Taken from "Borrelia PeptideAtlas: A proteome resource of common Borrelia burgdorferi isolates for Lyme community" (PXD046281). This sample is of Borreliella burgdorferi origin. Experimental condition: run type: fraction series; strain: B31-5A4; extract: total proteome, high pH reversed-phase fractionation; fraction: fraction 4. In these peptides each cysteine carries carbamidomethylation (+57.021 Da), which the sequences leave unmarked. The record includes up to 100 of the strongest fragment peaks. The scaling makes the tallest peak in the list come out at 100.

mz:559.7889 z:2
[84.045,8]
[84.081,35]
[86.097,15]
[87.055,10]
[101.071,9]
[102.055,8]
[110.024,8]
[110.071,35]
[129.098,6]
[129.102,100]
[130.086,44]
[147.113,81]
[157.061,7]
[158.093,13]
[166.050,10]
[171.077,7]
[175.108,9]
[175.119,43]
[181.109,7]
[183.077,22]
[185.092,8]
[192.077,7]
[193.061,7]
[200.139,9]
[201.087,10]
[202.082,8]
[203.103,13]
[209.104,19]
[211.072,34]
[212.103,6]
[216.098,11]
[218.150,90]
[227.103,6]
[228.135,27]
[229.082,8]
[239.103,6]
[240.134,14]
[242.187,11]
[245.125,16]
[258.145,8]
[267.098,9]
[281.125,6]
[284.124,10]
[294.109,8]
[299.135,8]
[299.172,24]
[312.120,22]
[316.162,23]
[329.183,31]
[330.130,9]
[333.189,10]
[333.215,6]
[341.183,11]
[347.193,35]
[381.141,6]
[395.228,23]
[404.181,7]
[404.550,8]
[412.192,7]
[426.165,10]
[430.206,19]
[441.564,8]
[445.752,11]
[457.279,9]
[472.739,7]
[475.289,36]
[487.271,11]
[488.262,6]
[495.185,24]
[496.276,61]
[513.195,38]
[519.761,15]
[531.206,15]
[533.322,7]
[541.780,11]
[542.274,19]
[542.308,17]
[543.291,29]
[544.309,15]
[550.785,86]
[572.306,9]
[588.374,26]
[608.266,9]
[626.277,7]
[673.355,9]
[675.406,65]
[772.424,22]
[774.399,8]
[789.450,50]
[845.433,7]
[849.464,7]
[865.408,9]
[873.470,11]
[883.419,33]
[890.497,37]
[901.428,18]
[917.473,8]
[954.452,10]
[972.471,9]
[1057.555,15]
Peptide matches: no reliable match